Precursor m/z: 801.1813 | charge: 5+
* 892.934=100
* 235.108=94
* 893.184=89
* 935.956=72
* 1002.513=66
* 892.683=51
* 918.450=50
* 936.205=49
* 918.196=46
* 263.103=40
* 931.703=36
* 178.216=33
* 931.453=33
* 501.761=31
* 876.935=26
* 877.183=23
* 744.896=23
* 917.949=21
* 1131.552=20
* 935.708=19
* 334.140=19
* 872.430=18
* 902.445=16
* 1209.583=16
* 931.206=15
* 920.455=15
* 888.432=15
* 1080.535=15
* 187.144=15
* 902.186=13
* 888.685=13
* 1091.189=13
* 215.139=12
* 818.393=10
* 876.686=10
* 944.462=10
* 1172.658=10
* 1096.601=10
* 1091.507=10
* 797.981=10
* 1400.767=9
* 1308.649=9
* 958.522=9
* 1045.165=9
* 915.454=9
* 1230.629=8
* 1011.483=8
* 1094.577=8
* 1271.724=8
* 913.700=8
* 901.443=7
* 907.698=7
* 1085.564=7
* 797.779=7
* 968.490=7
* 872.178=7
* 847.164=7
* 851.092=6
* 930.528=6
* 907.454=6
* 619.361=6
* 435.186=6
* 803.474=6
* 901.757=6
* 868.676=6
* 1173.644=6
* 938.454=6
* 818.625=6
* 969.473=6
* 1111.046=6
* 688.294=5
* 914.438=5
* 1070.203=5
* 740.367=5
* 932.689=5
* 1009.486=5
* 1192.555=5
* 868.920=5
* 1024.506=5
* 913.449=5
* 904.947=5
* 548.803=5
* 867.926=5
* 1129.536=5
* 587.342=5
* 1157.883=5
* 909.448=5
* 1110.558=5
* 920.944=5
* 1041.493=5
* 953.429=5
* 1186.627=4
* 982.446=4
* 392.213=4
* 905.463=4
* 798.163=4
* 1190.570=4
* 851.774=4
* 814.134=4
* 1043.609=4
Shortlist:
#1 DFATPSLHTSDQSPGK[+114.0429]HM[+15.9949]VTMDGVREEDLAPFSLR | 90%
Modified residues: a diglycine remnant of ubiquitin on K16 and oxidation on M18
Theoretical neutral mass: 4000.8684 Da
Precursor error: +0.4 ppm
Bond coverage: 14 of 34
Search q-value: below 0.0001
Source protein: E3 ubiquitin-protein ligase RNF213 (RNF213, Q63HN8)
Protein positions: 2261-2295
Taxon: Homo sapiens
Peaks accounted for:
a2 235.108
y16++ 918.450
b2 263.103
y13++ 744.896
b3 334.140
y22+++ 872.430
precursor-NH3^5 M+1 797.981
y27+++ 1045.165
y26+++ 1011.483
y23+++ 901.443
precursor-NH3^5 797.779
y5 619.361
b4 435.186
y7 803.474
y19+++ 740.367
y15++ 867.926
y16-H2O++ 909.448
y18++ 1041.493

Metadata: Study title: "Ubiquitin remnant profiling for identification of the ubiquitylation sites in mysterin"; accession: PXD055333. Sampled organism(s): Homo sapiens. Sample conditions: strain: HEK293T; material: cells; genotype: mysterin wild type overexpression; extract: K-ε-GG ubiquitin remnant peptide enrichment. The proteins underwent trypsin digestion. Spectra were acquired by HCD fragmentation; the instrument was Orbitrap Fusion Lumos.